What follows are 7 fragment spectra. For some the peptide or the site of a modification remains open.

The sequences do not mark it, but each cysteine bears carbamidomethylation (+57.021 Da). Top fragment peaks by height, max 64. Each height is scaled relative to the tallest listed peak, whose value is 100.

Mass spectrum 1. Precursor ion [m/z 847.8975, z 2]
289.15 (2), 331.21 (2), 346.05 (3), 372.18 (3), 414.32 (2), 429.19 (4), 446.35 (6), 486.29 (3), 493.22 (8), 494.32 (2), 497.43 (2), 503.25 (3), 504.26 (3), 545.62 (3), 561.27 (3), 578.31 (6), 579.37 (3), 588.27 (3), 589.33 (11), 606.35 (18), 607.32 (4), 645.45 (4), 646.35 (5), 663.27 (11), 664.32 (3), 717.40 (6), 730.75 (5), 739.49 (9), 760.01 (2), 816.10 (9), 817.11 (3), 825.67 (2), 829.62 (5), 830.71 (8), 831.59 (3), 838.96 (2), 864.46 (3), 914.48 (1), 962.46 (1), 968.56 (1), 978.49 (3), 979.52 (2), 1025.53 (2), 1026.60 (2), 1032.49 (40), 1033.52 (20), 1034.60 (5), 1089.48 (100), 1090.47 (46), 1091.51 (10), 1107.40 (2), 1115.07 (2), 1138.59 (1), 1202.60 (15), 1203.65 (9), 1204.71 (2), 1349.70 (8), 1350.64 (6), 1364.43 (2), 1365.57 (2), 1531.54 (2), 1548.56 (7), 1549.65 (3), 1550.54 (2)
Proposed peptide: GCQFLGPAM(+15.99)QEEALK 0.99
Bonds covered: 10 of 14
Neutral mass: 1693.780 Da
Peak labels:
- 331.21: y3
- 346.05: b3
- 493.22: b4
- 494.32: b4+i
- 578.31: a5
- 588.27: b5-H2O
- 589.33: y5
- 606.35: b5
- 607.32: b5+i
- 646.35: b6-NH3
- 663.27: b6
- 664.32: b6+i
- 717.40: y6
- 739.49: y13^2
- 838.96: p-H2O^2
- 864.46: y7
- 978.49: b9
- 979.52: b9+i
- 1032.49: y9
- 1033.52: y9+i
- 1089.48: y10
- 1090.47: y10+i
- 1202.60: y11
- 1203.65: y11+i
- 1349.70: y12
- 1350.64: y12+i
- 1548.56: b14
- 1549.65: b14+i

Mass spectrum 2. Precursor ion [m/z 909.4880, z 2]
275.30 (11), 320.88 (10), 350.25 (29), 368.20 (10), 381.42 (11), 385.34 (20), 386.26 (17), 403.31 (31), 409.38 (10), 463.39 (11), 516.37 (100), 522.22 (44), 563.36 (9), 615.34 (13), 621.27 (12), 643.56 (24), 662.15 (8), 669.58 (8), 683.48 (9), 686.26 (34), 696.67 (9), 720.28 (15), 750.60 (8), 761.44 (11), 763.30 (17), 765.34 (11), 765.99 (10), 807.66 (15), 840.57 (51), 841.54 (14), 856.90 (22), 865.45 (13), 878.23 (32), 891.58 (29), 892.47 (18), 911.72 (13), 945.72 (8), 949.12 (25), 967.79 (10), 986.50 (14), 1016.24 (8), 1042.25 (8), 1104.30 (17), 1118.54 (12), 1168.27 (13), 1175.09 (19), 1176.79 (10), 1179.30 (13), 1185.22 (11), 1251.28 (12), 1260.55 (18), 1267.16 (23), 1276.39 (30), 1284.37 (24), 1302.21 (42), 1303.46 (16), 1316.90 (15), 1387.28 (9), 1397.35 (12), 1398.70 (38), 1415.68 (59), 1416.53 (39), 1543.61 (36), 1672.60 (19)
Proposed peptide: ALEDITASIAM(+15.99)AVIQQK 0.99
Bonds covered: 6 of 16
Neutral mass: 1816.961 Da
Peak labels:
- 275.30: y2
- 403.31: y3
- 516.37: y4
- 615.34: y5
- 686.26: y6
- 1276.39: y12
- 1415.68: b14
- 1416.53: b14+i
- 1543.61: b15

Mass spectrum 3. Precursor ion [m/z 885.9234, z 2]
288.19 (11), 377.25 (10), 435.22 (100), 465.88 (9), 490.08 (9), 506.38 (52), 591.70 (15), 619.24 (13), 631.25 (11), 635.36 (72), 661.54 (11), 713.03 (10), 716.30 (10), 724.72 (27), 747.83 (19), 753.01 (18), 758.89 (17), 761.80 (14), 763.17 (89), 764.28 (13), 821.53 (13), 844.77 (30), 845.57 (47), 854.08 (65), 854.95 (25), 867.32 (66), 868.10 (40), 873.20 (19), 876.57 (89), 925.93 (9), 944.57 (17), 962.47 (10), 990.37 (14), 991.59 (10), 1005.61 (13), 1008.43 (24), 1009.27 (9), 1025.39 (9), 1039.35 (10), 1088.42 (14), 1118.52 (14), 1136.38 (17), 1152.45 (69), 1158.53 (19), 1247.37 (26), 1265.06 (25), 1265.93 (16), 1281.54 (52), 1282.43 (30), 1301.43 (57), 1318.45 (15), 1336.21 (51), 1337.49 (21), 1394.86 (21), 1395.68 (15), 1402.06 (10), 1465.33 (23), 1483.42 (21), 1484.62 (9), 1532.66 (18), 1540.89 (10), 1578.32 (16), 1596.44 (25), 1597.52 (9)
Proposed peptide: M(+15.99)TQLEM(+15.99)EIQEAFLR 0.99
Bonds covered: 11 of 13
Neutral mass: 1769.832 Da
Peak labels:
- 288.19: y2
- 377.25: b3
- 435.22: y3
- 490.08: b4
- 506.38: y4
- 619.24: b5
- 635.36: y5
- 761.80: y12^2
- 763.17: y6
- 764.28: y6+i
- 876.57: y7
- 990.37: b8-H2O
- 1005.61: y8
- 1008.43: b8
- 1009.27: b8+i
- 1118.52: b9-H2O
- 1136.38: b9
- 1152.45: y9
- 1247.37: b10-H2O
- 1281.54: y10
- 1282.43: y10+i
- 1318.45: b11-H2O
- 1336.21: b11
- 1394.86: y11
- 1395.68: y11+i
- 1483.42: b12
- 1484.62: b12+i

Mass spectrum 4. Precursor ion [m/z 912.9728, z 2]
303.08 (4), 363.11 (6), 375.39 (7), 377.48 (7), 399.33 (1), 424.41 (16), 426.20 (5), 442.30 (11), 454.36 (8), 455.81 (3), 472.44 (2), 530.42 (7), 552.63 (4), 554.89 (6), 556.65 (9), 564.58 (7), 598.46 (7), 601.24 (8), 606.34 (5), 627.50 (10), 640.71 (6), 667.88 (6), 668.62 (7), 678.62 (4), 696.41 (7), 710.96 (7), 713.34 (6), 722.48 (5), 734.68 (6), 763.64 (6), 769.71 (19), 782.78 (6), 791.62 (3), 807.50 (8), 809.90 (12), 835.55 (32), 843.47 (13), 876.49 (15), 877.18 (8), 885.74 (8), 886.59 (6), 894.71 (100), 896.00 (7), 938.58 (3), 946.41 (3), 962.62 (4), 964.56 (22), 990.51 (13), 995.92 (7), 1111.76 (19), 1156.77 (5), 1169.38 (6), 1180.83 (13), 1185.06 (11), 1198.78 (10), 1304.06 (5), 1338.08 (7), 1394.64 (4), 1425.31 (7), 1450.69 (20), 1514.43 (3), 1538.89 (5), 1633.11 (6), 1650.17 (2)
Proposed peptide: unassigned
Neutral mass: 1823.931 Da

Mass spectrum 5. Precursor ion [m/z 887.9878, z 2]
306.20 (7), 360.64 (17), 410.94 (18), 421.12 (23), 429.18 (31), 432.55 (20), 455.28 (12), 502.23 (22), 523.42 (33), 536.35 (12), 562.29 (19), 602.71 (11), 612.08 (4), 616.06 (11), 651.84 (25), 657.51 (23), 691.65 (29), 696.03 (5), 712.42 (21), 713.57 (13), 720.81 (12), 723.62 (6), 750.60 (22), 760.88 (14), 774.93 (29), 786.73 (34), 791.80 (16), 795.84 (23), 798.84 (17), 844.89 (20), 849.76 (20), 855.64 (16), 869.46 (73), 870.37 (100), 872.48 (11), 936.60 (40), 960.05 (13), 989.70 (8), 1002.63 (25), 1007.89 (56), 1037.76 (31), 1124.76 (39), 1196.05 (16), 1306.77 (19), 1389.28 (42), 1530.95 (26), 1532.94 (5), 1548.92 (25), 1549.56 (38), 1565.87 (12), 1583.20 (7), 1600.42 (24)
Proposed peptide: no confident match
Neutral mass: 1773.961 Da

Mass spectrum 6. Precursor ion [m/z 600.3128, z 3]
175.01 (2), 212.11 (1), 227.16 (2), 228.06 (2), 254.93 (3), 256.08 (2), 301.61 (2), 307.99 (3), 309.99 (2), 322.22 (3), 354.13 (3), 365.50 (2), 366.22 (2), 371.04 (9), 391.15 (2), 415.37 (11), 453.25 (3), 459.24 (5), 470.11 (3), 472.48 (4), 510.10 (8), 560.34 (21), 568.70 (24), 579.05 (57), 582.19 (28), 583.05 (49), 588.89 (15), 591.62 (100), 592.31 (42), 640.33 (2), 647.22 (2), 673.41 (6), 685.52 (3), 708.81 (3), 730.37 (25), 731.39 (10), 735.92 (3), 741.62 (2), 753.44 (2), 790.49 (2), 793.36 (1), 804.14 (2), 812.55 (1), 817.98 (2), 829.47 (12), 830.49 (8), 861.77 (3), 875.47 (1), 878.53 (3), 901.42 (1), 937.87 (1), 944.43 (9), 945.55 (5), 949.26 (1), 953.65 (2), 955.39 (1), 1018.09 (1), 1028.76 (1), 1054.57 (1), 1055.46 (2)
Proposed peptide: (+42.01)-VEGPGCTLNGEKIRAR 0.30
Neutral mass: 1797.917 Da
Peak labels:
- 228.06: y2-H2O
- 415.37: y7^2
- 472.48: y8^2
- 579.05: b11^2
- 829.47: y7 or y15^2

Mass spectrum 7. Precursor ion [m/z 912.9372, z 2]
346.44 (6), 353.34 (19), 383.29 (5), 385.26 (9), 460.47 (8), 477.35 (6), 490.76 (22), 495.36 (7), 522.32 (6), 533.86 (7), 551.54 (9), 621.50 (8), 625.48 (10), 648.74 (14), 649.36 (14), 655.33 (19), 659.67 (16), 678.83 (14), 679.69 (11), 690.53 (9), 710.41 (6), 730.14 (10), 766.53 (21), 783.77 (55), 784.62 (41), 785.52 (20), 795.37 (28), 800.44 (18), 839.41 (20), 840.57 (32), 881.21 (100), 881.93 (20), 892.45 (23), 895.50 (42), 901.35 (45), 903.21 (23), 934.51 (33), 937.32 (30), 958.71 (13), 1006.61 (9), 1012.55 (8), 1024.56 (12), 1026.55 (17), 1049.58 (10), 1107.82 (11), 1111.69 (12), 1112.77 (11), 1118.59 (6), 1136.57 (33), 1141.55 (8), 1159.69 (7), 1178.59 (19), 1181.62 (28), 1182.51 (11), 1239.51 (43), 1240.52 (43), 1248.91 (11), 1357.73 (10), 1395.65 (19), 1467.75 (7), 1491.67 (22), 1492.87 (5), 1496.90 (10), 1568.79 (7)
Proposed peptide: GTGSGLIGASGATM(+15.99)PTDTSK 0.80
Neutral mass: 1823.860 Da
Peak labels:
- 625.48: b8-H2O
- 795.37: y7
- 840.57: b11-H2O
- 1012.55: b13-H2O
- 1024.56: y10
- 1111.69: y11
- 1112.77: y11+i
- 1159.69: b14-H2O
- 1239.51: y13
- 1357.73: b16-H2O

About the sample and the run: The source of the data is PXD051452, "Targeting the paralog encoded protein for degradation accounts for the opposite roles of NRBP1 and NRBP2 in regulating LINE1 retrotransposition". Derived from Homo sapiens. The proteins were cleaved with trypsin. Fragments were measured at unit resolution, so match them within 0.5 m/z.